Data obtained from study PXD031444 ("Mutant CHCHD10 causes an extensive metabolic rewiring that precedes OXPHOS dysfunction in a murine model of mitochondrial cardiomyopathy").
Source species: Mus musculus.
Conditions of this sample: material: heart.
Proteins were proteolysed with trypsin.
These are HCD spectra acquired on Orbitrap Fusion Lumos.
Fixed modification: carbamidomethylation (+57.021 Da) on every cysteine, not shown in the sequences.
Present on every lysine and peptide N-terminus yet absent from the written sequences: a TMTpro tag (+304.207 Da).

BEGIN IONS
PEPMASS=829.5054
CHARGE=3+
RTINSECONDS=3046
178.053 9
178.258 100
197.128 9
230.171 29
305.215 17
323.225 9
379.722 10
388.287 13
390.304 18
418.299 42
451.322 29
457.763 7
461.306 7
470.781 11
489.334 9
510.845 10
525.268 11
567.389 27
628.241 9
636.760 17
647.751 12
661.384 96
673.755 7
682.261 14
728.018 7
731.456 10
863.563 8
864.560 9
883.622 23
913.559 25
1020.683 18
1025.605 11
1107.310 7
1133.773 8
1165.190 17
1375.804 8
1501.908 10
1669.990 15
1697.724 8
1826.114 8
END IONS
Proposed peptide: LAGDPAPVVNDIHKK
Confidence in the match: 99%
Modified residues: only the fixed ones | Molecular formula: C94[13C]21H191N23[15N]6O30 | Bonds covered: 8 of 14 | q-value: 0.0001 | Residues whose order the peaks leave open: G3-D4, P5-V8, V9-D11
Marked peaks: 197.128 (internal PV), 305.215 (cleaved tag), 390.304 (a1), 418.299 (b1), 451.322 (y1), 489.334 (b2), 510.845 (y3^2), 525.268 (internal PVVND), 567.389 (y4^2), 661.384 (b4), 731.456 (y7^2), 883.622 (y2), 913.559 (y11^2), 1020.683 (y3), 1025.605 (b8), 1133.773 (y4), 1826.114 (y11)